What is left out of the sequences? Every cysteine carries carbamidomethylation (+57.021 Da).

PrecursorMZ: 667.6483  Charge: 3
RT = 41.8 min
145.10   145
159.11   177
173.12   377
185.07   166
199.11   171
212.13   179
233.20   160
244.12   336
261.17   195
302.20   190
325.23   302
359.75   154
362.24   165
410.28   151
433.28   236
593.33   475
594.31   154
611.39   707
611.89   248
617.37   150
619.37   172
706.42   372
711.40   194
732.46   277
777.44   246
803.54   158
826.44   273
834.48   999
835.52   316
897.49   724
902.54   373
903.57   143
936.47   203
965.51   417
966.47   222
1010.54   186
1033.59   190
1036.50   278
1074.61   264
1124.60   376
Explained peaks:
- 145.10: a2
- 173.12: b2
- 244.12: b3
- 261.17: y2
- 359.75: b7++
- 362.24: y3
- 433.28: y4
- 593.33: y5
- 594.31: y5 iso1
- 619.37: b6
- 706.42: y6
- 777.44: y7
- 834.48: y8
- 835.52: y8 iso1
- 965.51: y9 or b9
- 1036.50: y10 or b10
Proposed peptides:
#1 TAALFDVSCAMGAICATNK (99%)
Molecular formula: C83H137N23O28S3
Monoisotopic mass: 1999.9166 Da
Bonds covered: 11 of 18
Protein: Polyprenyl synthetase (Nmar_0312, A9A424)
Species: Nitrosopumilus maritimus
Order not shown by the fragments: T1-A2, L4-D6, S8-M11, N18-K19

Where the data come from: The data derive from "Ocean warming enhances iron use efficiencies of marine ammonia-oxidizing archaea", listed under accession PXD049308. This one is from Nitrosopumilus maritimus SCM1. Conditions of this sample: strain: SCM1; material: whole cells; medium: trace metal clean medium with 1 mM ammonia. Proteins were digested with trypsin. The instrument was Orbitrap Fusion. Fragment m/z values are accurate only to about 0.5.